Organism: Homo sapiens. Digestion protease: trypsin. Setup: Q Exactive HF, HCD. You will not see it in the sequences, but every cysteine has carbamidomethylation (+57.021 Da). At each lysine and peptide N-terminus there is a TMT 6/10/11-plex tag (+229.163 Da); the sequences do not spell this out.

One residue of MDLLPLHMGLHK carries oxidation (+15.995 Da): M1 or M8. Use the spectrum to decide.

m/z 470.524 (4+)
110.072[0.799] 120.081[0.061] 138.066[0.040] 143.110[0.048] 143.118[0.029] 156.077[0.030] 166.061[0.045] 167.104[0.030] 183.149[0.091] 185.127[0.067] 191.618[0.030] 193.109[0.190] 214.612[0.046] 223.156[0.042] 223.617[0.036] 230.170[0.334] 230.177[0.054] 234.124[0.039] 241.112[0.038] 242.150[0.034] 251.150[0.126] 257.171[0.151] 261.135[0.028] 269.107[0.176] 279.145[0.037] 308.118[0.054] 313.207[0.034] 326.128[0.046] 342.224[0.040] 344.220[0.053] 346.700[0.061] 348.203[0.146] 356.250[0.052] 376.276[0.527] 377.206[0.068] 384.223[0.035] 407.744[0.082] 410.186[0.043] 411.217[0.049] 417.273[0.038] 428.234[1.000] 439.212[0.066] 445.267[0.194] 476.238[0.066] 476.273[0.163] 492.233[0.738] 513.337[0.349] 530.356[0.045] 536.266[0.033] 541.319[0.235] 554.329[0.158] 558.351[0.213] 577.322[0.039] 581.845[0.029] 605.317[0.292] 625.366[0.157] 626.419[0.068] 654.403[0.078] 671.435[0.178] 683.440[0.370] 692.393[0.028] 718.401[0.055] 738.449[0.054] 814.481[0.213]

site: M1 | peptide: M[Oxidation]DLLPLHMGLHK. Supporting ion data: b2 at 492.233, b3 at 605.317 and y5 at 814.481. Fit: M1, not M8.

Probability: 99%
Assignments: 376.276 y1 | 513.337 y2 | 257.171 y2++ | 626.419 y3 | 683.440 y4 | 342.224 y4++ | 814.481 y5 | 407.744 y5++ | 476.273 y6++ | 377.206 b1 | 492.233 b2 | 605.317 b3 | 718.401 b4 | 428.234 b2-CH4SO | 541.319 b3-CH4SO | 654.403 b4-CH4SO | 577.322 a3 | 223.156 int(LH-CO) | 241.112 int(HM-CO) | 251.150 int(LH) | 269.107 int(HM) | 326.128 int(HMG) | 348.203 int(PLH) | 439.212 int(LHMG) | 536.266 int(PLHMG) | 110.072 Imm-H | 230.170 cleaved tag